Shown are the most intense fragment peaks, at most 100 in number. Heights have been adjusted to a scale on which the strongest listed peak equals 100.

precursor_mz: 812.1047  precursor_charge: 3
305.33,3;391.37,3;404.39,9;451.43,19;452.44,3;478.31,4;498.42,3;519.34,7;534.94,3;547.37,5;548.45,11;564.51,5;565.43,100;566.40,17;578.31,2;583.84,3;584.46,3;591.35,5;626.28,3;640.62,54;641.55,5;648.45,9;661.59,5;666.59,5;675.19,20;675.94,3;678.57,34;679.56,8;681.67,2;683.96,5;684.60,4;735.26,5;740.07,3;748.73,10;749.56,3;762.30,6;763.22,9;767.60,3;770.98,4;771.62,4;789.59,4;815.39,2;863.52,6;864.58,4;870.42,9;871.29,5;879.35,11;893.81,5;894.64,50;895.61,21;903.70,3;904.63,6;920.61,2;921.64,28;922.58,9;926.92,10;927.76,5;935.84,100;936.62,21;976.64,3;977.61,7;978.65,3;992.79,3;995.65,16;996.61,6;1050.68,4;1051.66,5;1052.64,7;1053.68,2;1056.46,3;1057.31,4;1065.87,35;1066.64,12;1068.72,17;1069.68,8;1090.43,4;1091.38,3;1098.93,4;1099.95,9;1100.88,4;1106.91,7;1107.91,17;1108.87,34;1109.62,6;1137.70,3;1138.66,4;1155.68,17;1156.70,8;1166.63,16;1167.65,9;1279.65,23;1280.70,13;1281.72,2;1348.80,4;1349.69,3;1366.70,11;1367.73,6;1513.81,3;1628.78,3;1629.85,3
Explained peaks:
m/z 451.43: y1 +K(+304.21)
m/z 565.43: y2 +N
m/z 678.57: y3 +I
m/z 921.64: y5 +DQ
m/z 1068.72: y6 +F
m/z 534.94: y6 2+
m/z 1155.68: y7 +S
m/z 770.98: y11 2+
m/z 404.39: b1 +(+304.21)-V
m/z 519.34: b2 +D
m/z 648.45: b3 +E
m/z 995.65: b6 +FVT
m/z 1052.64: b7 +G
m/z 1166.63: b8 +N
m/z 1279.65: b9 +L
m/z 640.62: b9 2+
m/z 1366.70: b10 +S
m/z 1513.81: b11 +F
m/z 879.35: b13 2+ +DQ
m/z 935.84: b14 2+ +I
m/z 992.79: b15 2+ +N
m/z 548.45: y2-NH3
m/z 789.59: y4-NH3
m/z 903.70: y5-H2O
m/z 904.63: y5-NH3
m/z 1050.68: y6-H2O
m/z 1051.66: y6-NH3
m/z 1137.70: y7-H2O
m/z 977.61: b6-H2O
m/z 1348.80: b10-H2O
m/z 675.19: b10-H2O 2+
m/z 748.73: b11-H2O 2+
m/z 452.44: y1 13C
m/z 566.40: y2 13C
m/z 679.56: y3 13C
m/z 922.58: y5 13C
m/z 978.65: b6-H2O 13C
m/z 996.61: b6 13C
m/z 1053.68: b7 13C
m/z 1069.68: y6 13C
m/z 1156.70: y7 13C
m/z 1167.65: b8 13C
m/z 1280.70: b9 13C
m/z 1349.69: b10-H2O 13C
m/z 1367.73: b10 13C
Putative IDs:
#1 (+304.21)-VDEFVTGNLSFDQINK(+304.21)	99%
Elemental formula: C95[13C]14H172N26[15N]2O34
Mass error: -3.2 ppm
Cleavages seen: 13 of 15
Precursor neutral mass: 2433.292 Da
Order taken from the database: F4-V5, D12-Q13

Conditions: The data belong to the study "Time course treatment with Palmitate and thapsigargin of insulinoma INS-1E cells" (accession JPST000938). The sample analysed here came from Rattus rattus. Conditions of this sample: material: INS-1E insulinoma cells; strain: INS-1E. Proteins were proteolysed with trypsin. Recorded with CID fragmentation (instrument: LTQ Orbitrap Velos). Fragment tolerance: 0.5 m/z.